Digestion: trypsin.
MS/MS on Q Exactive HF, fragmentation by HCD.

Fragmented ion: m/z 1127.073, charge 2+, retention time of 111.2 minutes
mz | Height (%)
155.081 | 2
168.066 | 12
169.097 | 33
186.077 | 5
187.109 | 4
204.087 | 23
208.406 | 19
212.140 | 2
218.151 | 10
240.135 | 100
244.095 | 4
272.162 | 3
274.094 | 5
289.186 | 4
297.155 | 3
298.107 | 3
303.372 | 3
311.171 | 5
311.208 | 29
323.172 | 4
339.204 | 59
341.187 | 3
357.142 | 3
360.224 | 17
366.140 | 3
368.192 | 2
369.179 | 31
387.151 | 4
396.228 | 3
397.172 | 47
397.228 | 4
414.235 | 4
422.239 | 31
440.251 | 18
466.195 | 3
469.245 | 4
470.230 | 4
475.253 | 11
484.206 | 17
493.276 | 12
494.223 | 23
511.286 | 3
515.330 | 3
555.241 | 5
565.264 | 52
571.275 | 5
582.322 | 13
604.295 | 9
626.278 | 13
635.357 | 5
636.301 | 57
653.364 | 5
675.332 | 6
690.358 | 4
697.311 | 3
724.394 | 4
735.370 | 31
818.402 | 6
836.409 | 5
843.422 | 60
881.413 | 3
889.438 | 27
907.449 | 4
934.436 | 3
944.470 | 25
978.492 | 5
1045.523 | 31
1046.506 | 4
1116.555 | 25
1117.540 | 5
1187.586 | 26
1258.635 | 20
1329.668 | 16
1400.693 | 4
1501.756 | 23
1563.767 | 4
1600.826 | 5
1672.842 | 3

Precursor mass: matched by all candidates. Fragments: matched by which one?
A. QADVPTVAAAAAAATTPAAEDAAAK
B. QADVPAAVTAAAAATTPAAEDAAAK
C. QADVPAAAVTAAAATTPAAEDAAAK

B

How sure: confident, 99%
Annotated peaks:
int. PA: 169.10
y2: 218.15
int. PAA: 240.14
y3-NH3: 272.16
y3: 289.19
b3-NH3: 298.11
int. VPAA: 339.20
y4: 360.22
int. PAAE: 369.18
int. AAED: 387.15
b4-NH3: 397.17
int. PAAVT: 440.25
y5: 475.25
int. PAAED: 484.21
b5-NH3: 494.22
int. PAAVTA: 511.29
int. PAAEDA: 555.24
b6-NH3: 565.26
y6: 604.30
b7-NH3: 636.30
y7: 675.33
b8-NH3: 735.37
b9-NH3: 836.41
y9: 843.42
b10-NH3: 907.45
y10: 944.47
b11-NH3: 978.49
y11: 1045.52
y12: 1116.56
y13: 1187.59
y14: 1258.64
y15: 1329.67
y16: 1400.69
y17: 1501.76
y18: 1600.83